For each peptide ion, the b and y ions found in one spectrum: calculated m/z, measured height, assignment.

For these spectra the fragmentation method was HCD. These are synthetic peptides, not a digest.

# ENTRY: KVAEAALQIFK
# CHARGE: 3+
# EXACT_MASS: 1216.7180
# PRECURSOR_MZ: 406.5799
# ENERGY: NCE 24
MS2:
924.551/5 <b9>
811.467/7 <b8>
790.482/4 <y7>
719.445/12 <y6>
683.409/15 <b7>
648.408/45 <y5>
570.325/100 <b6>
535.324/58 <y4>
499.287/53 <b5>
428.250/14 <b4>
407.265/43 <y3>
360.226/2 <y6²⁺>
324.708/8 <y5²⁺>
299.208/5 <b3>
294.181/23 <y2>
285.666/2 <b6²⁺>
268.166/4 <y4²⁺>
147.113/27 <y1>
END

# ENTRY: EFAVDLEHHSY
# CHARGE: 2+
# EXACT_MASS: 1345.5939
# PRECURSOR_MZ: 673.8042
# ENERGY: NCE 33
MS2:
1070.490/40 <y9>
999.453/38 <y8>
941.436/2 <b8>
900.385/96 <y7>
785.358/36 <y6>
672.274/24 <y5>
609.283/10 <y10²⁺>
583.267/7 <b10²⁺>
562.251/3 <b5>
543.231/51 <y4>
539.751/1 <b9²⁺>
535.749/24 <y9²⁺>
500.230/27 <y8²⁺>
450.696/16 <y7²⁺>
447.224/4 <b4>
406.172/76 <y3>
393.182/6 <y6²⁺>
348.155/62 <b3>
277.118/100 <b2>
269.113/19 <y2>
182.081/12 <y1>
END

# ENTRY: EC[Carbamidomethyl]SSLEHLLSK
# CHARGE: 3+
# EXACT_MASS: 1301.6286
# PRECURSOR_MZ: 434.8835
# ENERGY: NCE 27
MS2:
926.531/2 <y8>
839.499/9 <y7>
726.414/20 <y6>
597.372/16 <y5>
587.300/8 <y10²⁺>
507.285/100 <y9²⁺>
463.769/42 <y8²⁺>
460.313/9 <y4>
420.253/31 <y7²⁺>
363.711/7 <y6²⁺>
347.229/7 <y3>
299.190/5 <y5²⁺>
290.081/5 <b2>
234.145/13 <y2>
147.113/11 <y1>
END

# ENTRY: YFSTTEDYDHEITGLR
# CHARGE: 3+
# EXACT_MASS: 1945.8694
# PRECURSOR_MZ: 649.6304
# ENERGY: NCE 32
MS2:
1448.665/4 <y12>
1347.618/7 <y11>
1218.575/13 <y10>
1103.548/12 <y9>
940.485/19 <y8>
892.410/15 <y15²⁺>
825.458/30 <y7>
818.876/100 <y14²⁺>
775.360/24 <y13²⁺>
724.836/41 <y12²⁺>
688.399/22 <y6>
674.312/17 <y11²⁺>
609.791/21 <y10²⁺>
559.356/23 <y5>
552.278/15 <y9²⁺>
470.746/4 <y8²⁺>
446.272/26 <y4>
413.233/13 <y7²⁺>
398.171/4 <b3>
345.224/12 <y3>
311.139/32 <b2>
288.203/2 <y2>
175.119/15 <y1>
END

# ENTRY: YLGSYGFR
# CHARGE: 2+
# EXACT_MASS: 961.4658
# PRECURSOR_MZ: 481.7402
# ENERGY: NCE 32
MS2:
799.410/19 <y7>
686.326/100 <y6>
629.304/7 <y5>
542.272/6 <y4>
379.209/4 <y3>
334.176/1 <b3>
277.155/6 <b2>
175.119/4 <y1>
END

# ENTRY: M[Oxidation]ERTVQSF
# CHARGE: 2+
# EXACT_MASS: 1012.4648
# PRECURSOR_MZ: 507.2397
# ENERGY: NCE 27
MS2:
848.393/31 <b7>
761.361/100 <b6>
737.394/3 <y6>
633.302/60 <b5>
534.234/5 <b4>
433.186/3 <b3>
424.700/16 <b7²⁺>
381.177/34 <y3>
317.155/4 <b5²⁺>
277.085/1 <b2>
253.118/73 <y2>
166.086/49 <y1>
END

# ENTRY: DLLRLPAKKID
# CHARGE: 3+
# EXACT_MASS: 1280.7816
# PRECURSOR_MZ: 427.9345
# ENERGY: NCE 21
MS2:
671.409/5 <y6>
611.388/11 <b5>
574.879/11 <b10²⁺>
527.343/100 <y9²⁺>
518.337/5 <b9²⁺>
498.303/5 <b4>
470.801/11 <y8²⁺>
336.208/16 <y6²⁺>
229.118/11 <b2>
END

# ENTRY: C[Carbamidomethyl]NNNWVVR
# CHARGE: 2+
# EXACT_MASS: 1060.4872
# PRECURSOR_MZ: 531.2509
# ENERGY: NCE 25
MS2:
901.464/31 <y7>
787.421/100 <y6>
689.246/11 <b5>
673.378/48 <y5>
559.335/47 <y4>
503.167/16 <b4>
389.124/14 <b3>
373.256/67 <y3>
275.081/48 <b2>
274.187/70 <y2>
175.119/74 <y1>
END

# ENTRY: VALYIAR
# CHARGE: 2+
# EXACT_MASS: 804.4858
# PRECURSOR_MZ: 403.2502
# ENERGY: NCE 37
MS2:
706.425/50 <y6>
635.388/69 <y5>
522.303/94 <y4>
359.240/56 <y3>
284.197/3 <b3>
246.156/23 <y2>
175.119/100 <y1>
171.113/58 <b2>
END

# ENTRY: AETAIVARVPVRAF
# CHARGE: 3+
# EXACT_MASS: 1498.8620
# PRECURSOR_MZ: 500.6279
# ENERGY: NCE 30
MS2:
714.920/7 <y13²⁺>
688.414/1 <y6>
650.398/100 <y12²⁺>
599.875/28 <y11²⁺>
589.346/5 <y5>
564.356/26 <y10²⁺>
507.814/22 <y9²⁺>
458.280/6 <y8²⁺>
302.135/3 <b3>
201.087/18 <b2>
END

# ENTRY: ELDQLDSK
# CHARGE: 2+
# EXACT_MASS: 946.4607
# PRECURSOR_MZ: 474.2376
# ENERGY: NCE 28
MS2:
818.425/6 <y7>
705.341/100 <y6>
590.314/25 <y5>
462.256/56 <y4>
409.716/3 <y7²⁺>
353.174/7 <y6²⁺>
349.172/55 <y3>
295.661/3 <y5²⁺>
243.134/7 <b2>
234.145/69 <y2>
147.113/12 <y1>
END

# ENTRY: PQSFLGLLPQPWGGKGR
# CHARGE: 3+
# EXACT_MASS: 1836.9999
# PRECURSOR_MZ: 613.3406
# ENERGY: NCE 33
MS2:
1265.711/2 <y12>
1095.606/4 <y10>
982.522/51 <y9>
885.469/6 <y8>
856.493/10 <b8>
757.410/100 <y7>
743.409/17 <b7>
660.358/12 <y6>
633.359/2 <y12²⁺>
630.325/12 <b6>
573.303/4 <b5>
548.307/4 <y10²⁺>
491.764/15 <y9²⁺>
474.278/16 <y5>
460.219/5 <b4>
417.257/2 <y4>
379.209/26 <y7²⁺>
330.682/2 <y6²⁺>
313.151/9 <b3>
226.119/48 <b2>
175.119/2 <y1>
END

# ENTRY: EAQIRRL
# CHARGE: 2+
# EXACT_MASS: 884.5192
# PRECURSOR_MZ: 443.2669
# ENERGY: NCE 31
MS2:
685.447/3 <y5>
598.331/13 <b5>
557.388/4 <y4>
444.304/5 <y3>
378.746/100 <y6²⁺>
377.720/95 <b6²⁺>
343.227/8 <y5²⁺>
329.146/11 <b3>
288.203/20 <y2>
201.087/13 <b2>
132.102/4 <y1>
END

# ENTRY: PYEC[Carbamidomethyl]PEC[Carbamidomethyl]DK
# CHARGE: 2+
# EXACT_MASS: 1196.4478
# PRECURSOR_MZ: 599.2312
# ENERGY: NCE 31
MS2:
1100.402/81 <y8>
937.339/100 <y7>
808.296/56 <y6>
648.266/95 <y5>
551.213/4 <y4>
550.705/4 <y8²⁺>
550.197/18 <b4>
422.170/25 <y3>
404.652/4 <y6²⁺>
390.166/29 <b3>
262.140/3 <y2>
261.123/56 <b2>
147.113/14 <y1>
END